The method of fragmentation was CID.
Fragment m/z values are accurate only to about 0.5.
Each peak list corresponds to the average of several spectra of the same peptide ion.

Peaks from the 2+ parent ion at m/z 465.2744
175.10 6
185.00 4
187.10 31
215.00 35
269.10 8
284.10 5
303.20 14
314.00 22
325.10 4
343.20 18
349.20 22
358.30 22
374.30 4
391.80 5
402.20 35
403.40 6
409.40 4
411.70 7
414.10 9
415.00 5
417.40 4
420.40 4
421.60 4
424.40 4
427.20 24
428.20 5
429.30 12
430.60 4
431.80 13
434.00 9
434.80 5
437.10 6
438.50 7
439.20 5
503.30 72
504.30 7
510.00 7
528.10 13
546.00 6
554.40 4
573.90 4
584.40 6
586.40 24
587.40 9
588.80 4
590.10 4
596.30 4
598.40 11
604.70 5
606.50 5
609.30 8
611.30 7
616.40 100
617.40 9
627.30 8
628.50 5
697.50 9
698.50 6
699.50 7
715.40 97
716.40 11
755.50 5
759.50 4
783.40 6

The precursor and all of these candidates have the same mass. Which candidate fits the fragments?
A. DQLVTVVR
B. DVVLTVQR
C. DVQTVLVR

Result: B, DVVLTVQR. Matches (b and y ions) = 2 for A, 13 for B and 7 for C.

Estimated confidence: 0.99
Explained peaks: y5 (616.40), y6 (715.40), y4 (503.30), b2 (215.00), y3 (402.20), a2 (187.10), b4 (427.20), b3 (314.00), y6^2 (358.30), y2 (303.20), b5 (528.10), y6 isotope (716.40), y5-H2O (598.40), y5 isotope (617.40), b6 (627.30), b6-H2O (609.30), y4 isotope (504.30), y1 (175.10), y3 isotope (403.40), b4 isotope (428.20), b7 (755.50)